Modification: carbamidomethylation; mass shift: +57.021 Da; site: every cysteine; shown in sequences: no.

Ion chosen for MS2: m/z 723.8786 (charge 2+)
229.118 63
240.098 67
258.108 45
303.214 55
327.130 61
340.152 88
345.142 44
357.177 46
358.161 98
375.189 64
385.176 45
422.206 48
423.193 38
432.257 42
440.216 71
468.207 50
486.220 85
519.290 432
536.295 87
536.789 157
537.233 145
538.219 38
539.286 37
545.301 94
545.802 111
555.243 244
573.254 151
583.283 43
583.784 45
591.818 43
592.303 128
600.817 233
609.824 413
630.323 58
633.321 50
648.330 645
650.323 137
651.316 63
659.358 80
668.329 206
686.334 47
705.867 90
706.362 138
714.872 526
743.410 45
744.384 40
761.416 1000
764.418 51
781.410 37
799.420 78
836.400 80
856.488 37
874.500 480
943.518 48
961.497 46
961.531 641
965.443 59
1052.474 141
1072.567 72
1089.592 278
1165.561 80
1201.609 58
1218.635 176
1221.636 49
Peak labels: nothing assigned
Sequence: unassigned
Precursor neutral mass: 1445.743 Da

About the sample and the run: The sample was prepared from Adineta vaga. Conditions of this sample: material: whole animal soluble protein extract. The enzyme used for digestion was trypsin. The data come from timsTOF Pro.